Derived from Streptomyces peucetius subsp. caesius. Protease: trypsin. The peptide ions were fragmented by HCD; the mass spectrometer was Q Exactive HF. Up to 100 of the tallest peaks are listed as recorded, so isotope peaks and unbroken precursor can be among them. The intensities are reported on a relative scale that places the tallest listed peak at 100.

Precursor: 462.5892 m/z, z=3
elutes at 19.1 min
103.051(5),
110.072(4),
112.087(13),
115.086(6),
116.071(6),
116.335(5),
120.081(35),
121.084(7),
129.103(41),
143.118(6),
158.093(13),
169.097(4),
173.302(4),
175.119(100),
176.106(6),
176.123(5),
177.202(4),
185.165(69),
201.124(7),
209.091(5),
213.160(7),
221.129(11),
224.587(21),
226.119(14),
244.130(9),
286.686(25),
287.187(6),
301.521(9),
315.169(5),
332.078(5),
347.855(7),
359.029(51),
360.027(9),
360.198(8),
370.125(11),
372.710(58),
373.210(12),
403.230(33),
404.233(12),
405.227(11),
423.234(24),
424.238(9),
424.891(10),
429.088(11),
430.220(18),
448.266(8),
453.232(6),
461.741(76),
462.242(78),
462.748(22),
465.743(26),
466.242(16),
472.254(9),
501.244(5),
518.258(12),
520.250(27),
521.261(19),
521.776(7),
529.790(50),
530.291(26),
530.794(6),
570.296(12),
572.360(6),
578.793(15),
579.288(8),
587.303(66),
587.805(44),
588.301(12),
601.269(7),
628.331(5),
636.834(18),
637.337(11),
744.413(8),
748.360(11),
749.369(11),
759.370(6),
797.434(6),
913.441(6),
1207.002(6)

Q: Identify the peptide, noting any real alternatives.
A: IVDKAN(deam)GDQLRR - high, 99%

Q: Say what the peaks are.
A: 175.119 = y1 | 572.360 = y4 | 286.686 = y4^2 | 744.413 = y6 | 372.710 = y6^2 | 430.220 = y7^2 | 465.743 = y8^2 | 529.790 = y9^2 | 587.303 = y10^2 | 636.834 = y11^2 | 424.891 = y11^3 | 213.160 = b2 | 158.093 = y1-NH3 | 913.441 = y8-NH3 | 578.793 = y10-NH3^2 | 185.165 = a2 | 244.130 = DK internal | 315.169 = DKA internal | 112.087 = immonium R-NH3 | 176.123 = y1 13C | 287.187 = y4^2 13C | 373.210 = y6^2 13C | 466.242 = y8^2 13C | 530.291 = y9^2 13C | 530.794 = y9^2 13C2 | 587.805 = y10^2 13C | 637.337 = y11^2 13C